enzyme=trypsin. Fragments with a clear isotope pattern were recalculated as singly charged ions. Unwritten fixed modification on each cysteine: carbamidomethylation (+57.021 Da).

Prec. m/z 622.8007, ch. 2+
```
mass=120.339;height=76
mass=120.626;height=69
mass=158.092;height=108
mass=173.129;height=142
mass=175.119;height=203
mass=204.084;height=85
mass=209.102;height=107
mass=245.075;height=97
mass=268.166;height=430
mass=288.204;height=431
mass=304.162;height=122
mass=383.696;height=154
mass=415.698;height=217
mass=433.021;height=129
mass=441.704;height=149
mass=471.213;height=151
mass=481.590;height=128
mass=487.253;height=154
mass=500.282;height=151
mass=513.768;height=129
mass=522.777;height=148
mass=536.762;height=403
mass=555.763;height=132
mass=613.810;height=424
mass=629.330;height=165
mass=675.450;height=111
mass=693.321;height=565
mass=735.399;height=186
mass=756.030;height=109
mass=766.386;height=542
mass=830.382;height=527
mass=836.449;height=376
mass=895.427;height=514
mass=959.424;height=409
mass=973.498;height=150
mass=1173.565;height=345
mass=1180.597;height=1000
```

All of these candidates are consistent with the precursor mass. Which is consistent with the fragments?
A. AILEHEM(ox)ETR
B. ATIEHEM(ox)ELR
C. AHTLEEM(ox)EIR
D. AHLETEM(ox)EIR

B, ATIEHEM(ox)ELR.

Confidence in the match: very strong, 99%
Peak identities:
158.092,y1-NH3
175.119,y1
268.166,b3-H2O
288.204,y2
383.696,y6-CH4SO++
415.698,y6++
471.213,y7-H2O++
500.282,y4-CH4SO
536.762,y8++
629.330,y5-CH4SO
693.321,y5
766.386,y6-CH4SO
830.382,y6
895.427,y7-CH4SO
959.424,y7
1173.565,y9